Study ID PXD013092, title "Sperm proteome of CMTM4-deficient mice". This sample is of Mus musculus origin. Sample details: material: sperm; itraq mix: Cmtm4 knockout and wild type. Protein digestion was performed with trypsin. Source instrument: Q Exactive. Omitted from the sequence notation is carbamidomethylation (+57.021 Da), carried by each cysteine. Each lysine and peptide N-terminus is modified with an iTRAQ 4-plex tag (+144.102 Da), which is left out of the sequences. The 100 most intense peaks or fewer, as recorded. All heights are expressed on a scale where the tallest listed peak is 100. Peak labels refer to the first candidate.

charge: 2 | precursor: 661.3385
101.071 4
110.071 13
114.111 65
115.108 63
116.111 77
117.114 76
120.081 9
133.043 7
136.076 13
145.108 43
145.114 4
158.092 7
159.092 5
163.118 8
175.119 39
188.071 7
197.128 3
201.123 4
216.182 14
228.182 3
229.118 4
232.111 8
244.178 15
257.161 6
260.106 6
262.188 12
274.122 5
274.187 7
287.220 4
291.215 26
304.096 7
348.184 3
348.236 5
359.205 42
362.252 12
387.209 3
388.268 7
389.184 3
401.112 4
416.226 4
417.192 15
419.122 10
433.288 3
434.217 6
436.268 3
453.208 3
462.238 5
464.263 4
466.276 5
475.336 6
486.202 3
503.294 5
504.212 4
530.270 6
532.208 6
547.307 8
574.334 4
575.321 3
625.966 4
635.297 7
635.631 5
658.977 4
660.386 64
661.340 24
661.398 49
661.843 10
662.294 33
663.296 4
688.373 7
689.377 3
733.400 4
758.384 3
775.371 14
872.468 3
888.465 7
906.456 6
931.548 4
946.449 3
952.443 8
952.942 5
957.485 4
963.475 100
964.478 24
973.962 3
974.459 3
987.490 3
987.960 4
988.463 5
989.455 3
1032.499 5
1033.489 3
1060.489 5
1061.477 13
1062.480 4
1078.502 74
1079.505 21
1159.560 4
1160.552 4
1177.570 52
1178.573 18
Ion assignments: {"175.119": "y1 +R", "274.187": "y2 +V", "434.217": "y3 +C", "547.307": "y4 +L", "906.456": "y7 +MDI", "963.475": "y8 +G", "1078.502": "y9 +D", "244.178": "b1 +V", "359.205": "b2 +D", "416.226": "b3 +G", "775.371": "b6 +MDI", "888.465": "b7 +L", "158.092": "y1-NH3", "257.161": "y2-NH3", "417.192": "y3-NH3", "530.270": "y4-NH3", "758.384": "y6-NH3", "946.449": "y8-NH3", "1060.489": "y9-H2O", "1061.477": "y9-NH3", "216.182": "a1", "661.340": "prec 2+", "201.123": "DI-CO internal", "229.118": "DI internal", "232.111": "CV-CO internal", "260.106": "CV internal", "274.122": "LC internal", "304.096": "DGM internal", "387.209": "ILC internal", "419.122": "DGMD internal", "133.043": "imm(C(cam))", "145.108": "cleaved tag", "114.111": "reporter", "115.108": "reporter", "116.111": "reporter", "117.114": "reporter", "661.843": "prec 2+ 13C", "964.478": "y8 13C", "1062.480": "y9-NH3 13C", "1079.505": "y9 13C"}
Assignment: VDGMDILCVR
Reliability: 0.99
Alternatives: none close
Chemical formula: C52[13C]3H96N15[15N]O17S2; Theoretical neutral mass: 1320.6652 Da; Precursor error: -2.1 ppm; Cleavages seen: 7 of 9; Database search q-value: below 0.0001; Species: Mus musculus; Neutral mass: 1320.662 Da